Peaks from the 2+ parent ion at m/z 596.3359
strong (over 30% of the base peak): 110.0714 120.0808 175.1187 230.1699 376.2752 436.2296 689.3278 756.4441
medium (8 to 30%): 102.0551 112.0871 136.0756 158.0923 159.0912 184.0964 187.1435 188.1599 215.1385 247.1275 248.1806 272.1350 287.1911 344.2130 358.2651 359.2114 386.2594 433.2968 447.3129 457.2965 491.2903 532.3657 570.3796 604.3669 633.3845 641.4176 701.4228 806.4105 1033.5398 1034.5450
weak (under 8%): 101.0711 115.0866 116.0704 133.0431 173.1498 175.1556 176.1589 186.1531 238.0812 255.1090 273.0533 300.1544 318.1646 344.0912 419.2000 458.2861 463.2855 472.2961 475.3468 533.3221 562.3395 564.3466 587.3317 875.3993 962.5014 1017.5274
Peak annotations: y1 +R 175.12, y3 +FN 436.23, y7 806.41, b1 +[+229.1629]-G 287.19, b2 +V 386.26, b3 +A 457.30, b4 +L 570.38, b5 +A 641.42, b6 +D 756.44, y1-NH3 158.09, y2-NH3 272.14, y3-NH3 419.20, a2 358.27, prec-H2O^2 587.33, int LAD 300.15, immonium R-NH3 112.09, immonium F 120.08, tag ion 230.17
Top candidate: [+229.1629]-GVALADFNR
Estimated probability: 0.99
PTMs: a TMT 6/10/11-plex tag on the N-terminus; Calculated mass: 1190.6611 Da; Share of listed intensity explained: 47%

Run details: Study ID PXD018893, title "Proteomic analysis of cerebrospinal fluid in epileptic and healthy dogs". Sample organism: Canis lupus familiaris. Conditions of this sample: material: cerebrospinal fluid. The protein sample was treated with trypsin for digestion. Tandem mass spectra were obtained on Q Exactive Plus.